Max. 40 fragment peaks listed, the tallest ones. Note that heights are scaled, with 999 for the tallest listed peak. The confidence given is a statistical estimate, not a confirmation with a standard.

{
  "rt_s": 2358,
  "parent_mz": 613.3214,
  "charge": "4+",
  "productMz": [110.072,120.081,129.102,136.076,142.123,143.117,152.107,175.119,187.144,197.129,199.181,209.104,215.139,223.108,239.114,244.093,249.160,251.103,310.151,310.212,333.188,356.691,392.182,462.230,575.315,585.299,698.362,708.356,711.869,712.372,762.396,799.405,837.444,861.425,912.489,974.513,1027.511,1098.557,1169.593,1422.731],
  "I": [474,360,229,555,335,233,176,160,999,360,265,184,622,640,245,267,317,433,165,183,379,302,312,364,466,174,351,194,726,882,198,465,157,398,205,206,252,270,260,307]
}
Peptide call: LTLYDIAHTPGVAADLSHIE(cam)TR
Conf.: 50%
Other possibilities: none of these, probability 50%
Observed mass: 2449.256 Da
Explained peaks: y1 at 175.12 | y3 at 462.23 | y4 at 575.32 | y5 at 712.37 | y5^2 at 356.69 | y6 at 799.41 | y7 at 912.49 | y8 at 1027.51 | y9 at 1098.56 | y10 at 1169.59 | y10^2 at 585.30 | y13 at 1422.73 | y13^2 at 711.87 | y14^2 at 762.40 | y19^3 at 708.36 | b2 at 215.14 | y3-17^2 at 223.11 | b2-18 at 197.13 | b3-18 at 310.21 | a2 at 187.14 | internal AH at 209.10 | internal HT at 239.11 | internal AHT at 310.15 | internal LYD at 392.18 | imm. H at 110.07 | imm. Y at 136.08

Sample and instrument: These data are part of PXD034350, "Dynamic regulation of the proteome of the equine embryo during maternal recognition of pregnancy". Organism: Equus caballus. Recorded for this sample: material: embryo (conceptus). Digestion: trypsin. Instrument used: Q Exactive HF. Fragmentation used: HCD.